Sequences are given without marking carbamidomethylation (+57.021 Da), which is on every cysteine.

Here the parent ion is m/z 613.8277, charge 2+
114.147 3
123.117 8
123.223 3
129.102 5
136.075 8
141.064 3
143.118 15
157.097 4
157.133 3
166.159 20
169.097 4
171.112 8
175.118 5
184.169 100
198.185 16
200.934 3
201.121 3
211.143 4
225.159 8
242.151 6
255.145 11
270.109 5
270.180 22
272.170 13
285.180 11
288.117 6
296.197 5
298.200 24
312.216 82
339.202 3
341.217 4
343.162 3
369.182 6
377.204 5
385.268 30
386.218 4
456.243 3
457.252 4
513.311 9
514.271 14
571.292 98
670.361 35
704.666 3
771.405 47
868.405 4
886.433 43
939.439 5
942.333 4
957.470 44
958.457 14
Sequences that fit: {"VGIADTVGGANPR": "99%"}
Chemical formula: C51H87N17O18
Precursor error: -0.5 ppm
Cleavages seen: 10 of 12
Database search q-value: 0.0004
Protein match: homocitrate synthase (DASC09_000470, A0AAV5QDG0)
Neutral mass: 1225.641 Da
Assignments:
175.118  y(1)+
272.170  y(2)+
457.252  y(4)+
514.271  y(5)+
571.292  y(6)+
670.361  y(7)+
771.405  y(8)+
886.433  y(9)+
957.470  y(10)+
157.097  b(2)+
270.180  b(3)+
341.217  b(4)+
456.243  b(5)+
255.145  y(2)-NH3+
369.182  y(3)-NH3+
377.204  y(8)-H2O++
129.102  a(2)+
143.118  int(GI-CO)
171.112  int(GI)
201.121  int(TV)
242.151  int(GIA)
270.109  int(ADT-H2O)
288.117  int(ADT)

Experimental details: The sample analysed here came from Saccharomycopsis capsularis. Sample details: strain: CBS5638; material: cells; treatment: sporulation; time: 24 days; medium: YM agar. The protease here was trypsin. Data acquired on Q Exactive. Fragments with a clear isotope pattern were recalculated as singly charged ions.